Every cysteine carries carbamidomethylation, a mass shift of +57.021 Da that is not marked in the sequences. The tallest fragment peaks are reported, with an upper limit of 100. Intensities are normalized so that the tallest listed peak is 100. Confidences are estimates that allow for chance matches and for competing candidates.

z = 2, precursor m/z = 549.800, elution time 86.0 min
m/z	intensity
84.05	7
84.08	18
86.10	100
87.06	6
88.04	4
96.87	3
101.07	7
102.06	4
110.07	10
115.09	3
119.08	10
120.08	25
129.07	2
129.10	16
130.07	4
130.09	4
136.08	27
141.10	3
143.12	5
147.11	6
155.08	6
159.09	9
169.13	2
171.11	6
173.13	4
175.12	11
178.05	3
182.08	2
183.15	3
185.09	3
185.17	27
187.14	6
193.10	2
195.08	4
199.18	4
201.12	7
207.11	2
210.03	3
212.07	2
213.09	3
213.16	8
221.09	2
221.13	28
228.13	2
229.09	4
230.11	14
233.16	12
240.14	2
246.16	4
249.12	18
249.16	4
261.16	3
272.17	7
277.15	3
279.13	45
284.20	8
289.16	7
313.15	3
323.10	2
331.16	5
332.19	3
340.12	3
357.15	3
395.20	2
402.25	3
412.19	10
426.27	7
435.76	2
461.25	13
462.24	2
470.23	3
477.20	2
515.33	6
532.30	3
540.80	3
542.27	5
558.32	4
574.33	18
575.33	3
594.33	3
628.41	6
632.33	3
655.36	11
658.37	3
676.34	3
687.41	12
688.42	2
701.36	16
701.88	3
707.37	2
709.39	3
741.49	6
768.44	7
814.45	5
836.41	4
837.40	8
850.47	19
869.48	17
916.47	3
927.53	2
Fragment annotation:
* 175.12 = y1 +R
* 461.25 = y4 +GQT
* 574.33 = y5 +I
* 687.41 = y6 +I
* 850.47 = y7 +Y
* 249.12 = b2 +TF
* 412.19 = b3 +Y
* 221.13 = a2
* 540.80 = precursor-H2O²⁺
* 284.20 = IIG internal
* 84.05 = imm(Q-NH3)
* 86.10 = imm(L/I)
* 101.07 = imm(Q)
* 120.08 = imm(F)
* 136.08 = imm(Y)
Candidate: TFYIIGQTR, probability 98%
Calculated mass: 1097.5869 Da | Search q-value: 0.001 | Protein's organism: Saccharomyces cerevisiae | Precursor neutral mass: 1097.585 Da | Stretches of unproven order: T1-F2, G6-T8

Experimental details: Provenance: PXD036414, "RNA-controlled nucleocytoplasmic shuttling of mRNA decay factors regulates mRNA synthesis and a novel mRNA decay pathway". Sample species: Saccharomyces cerevisiae. The sample: treatment: anti-FLAG pull-down (bait Xrn1-FLAG); extract: SDS-PAGE in-gel tryptic digest. Enzyme: trypsin. The mass spectrometer used was Q Exactive, with HCD as the fragmentation method.